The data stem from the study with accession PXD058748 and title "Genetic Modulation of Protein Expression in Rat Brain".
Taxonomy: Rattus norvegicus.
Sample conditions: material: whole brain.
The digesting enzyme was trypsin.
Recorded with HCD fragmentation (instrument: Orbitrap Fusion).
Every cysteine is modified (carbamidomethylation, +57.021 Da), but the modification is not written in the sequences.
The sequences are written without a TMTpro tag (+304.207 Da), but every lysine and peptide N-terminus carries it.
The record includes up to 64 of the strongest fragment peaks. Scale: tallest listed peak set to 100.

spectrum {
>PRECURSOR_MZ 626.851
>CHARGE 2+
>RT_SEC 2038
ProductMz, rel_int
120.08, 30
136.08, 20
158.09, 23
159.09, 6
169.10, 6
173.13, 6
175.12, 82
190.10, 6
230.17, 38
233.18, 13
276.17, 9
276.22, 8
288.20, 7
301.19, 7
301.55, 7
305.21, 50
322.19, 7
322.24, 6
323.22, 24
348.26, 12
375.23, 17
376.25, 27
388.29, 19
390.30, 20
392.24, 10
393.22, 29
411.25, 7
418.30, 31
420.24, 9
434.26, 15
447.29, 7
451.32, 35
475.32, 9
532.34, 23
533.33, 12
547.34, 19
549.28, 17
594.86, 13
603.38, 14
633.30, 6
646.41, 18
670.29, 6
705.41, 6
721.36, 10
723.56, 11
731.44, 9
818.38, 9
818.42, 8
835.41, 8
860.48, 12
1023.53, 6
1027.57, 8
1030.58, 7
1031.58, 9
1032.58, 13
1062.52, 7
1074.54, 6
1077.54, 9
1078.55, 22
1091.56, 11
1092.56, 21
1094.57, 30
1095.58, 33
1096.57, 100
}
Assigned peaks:
y1 +R: 175.12
y2 +F: 322.19
y3 +A: 393.22
y6 +AQE: 721.36
y7 +N: 835.41
b1 +L: 418.30
b2 +N: 532.34
b3 +A: 603.38
b4 +Q: 731.44
b5 +E: 860.48
y1-NH3: 158.09
y5-NH3: 633.30
y7-NH3: 818.38
a1: 390.30
imm(F): 120.08
intact tag: 305.21
Top hit: LNAQEAFR (confidence 0.99)
Molecular formula: C49[13C]7H90N14[15N]2O16; Calculated mass: 1251.6896 Da; Bonds covered: 7 of 7; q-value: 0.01; Measured neutral mass: 1251.687 Da